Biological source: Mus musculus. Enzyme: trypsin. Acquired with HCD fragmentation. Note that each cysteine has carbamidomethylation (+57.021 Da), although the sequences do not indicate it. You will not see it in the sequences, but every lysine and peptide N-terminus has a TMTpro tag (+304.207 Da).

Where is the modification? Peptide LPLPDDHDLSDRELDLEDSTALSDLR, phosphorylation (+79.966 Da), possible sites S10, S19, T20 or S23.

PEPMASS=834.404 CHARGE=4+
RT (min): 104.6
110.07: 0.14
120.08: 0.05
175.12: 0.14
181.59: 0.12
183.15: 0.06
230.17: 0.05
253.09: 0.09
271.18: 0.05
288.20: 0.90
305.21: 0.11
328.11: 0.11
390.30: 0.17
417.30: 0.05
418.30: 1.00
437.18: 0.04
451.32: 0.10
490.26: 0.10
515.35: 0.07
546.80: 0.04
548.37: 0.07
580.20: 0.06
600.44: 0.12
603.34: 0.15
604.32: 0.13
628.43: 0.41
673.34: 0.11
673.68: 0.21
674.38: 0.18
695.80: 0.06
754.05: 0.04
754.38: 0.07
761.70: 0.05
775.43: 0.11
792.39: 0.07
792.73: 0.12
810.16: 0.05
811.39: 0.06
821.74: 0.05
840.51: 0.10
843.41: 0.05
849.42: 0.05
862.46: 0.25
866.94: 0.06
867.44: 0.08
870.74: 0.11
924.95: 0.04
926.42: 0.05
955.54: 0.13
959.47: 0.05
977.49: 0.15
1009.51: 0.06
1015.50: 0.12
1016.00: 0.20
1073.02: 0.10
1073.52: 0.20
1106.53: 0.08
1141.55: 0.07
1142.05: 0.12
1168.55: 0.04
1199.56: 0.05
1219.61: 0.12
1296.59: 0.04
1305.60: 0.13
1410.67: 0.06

Ion(s) y8 at 862.46, y9 at 977.49 and y11 at 1219.61: match for S10, no match for S19. S10, not T20, is consistent with y8 at 862.46, y9 at 977.49 and y11 at 1219.61. y6 at 674.38, y8 at 862.46 and y9 at 977.49 can be matched with the modification on S10, but not with it on S23. Site: S10. Peptide: LPLPDDHDLS(ph)DRELDLEDSTALSDLR.

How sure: near certain, 99%
Fragment annotation:
418.30 b1
288.20 y2
628.43 b3
862.46 y8
1016.00 y18-H3PO4++ 13C
1073.52 y19-H3PO4++ 13C
674.38 y6
390.30 a1
977.49 y9
603.34 y5
110.07 imm(H)
175.12 y1
955.54 b6
604.32 b8++
1219.61 y11
1142.05 y20-H3PO4++ 13C
600.44 a3
1015.50 y18-H3PO4++
305.21 tag ion
328.11 internal PDD
775.43 y7
1073.02 y19-H3PO4++
490.26 y4
840.51 b5
253.09 internal DH
1106.53 y10
867.44 y15++ 13C
1141.55 y20-H3PO4++
515.35 b2
866.94 y15++
580.20 internal PDDHD
1009.51 b15-H3PO4++
271.18 y2-NH3
546.80 b7++